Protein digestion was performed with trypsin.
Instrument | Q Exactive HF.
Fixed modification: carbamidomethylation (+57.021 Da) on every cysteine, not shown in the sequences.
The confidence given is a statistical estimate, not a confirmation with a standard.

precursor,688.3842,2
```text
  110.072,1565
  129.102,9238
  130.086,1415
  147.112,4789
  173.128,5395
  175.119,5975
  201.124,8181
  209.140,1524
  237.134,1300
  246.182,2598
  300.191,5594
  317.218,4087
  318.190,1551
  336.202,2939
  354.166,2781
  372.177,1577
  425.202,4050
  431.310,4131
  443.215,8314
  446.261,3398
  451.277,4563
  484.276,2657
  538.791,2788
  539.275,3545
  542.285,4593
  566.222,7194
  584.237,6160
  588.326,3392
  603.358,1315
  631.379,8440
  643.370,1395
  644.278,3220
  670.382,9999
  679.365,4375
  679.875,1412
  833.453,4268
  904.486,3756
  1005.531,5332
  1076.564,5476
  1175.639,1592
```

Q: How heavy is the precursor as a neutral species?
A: It is 1374.754 Da, since (m/z − 1.00728) × 2 gives that value.

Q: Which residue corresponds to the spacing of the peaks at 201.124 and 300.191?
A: Observed difference: 99.067. Matching residue: valine (V). Residue mass: 99.068.

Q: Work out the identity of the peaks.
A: [(147.112, "y1"), (431.310, "y3"), (603.358, "y5"), (833.453, "y7"), (904.486, "y8"), (1005.531, "y9"), (1076.564, "y10"), (538.791, "y10²⁺"), (1175.639, "y11"), (588.326, "y11²⁺"), (201.124, "b2"), (300.191, "b3"), (129.102, "y1-H2O"), (130.086, "y1-NH3"), (173.128, "a2"), (679.365, "prec-H2O²⁺"), (679.875, "prec-NH3²⁺")]

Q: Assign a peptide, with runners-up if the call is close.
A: {"SLVATATEGDKRK": "90%"}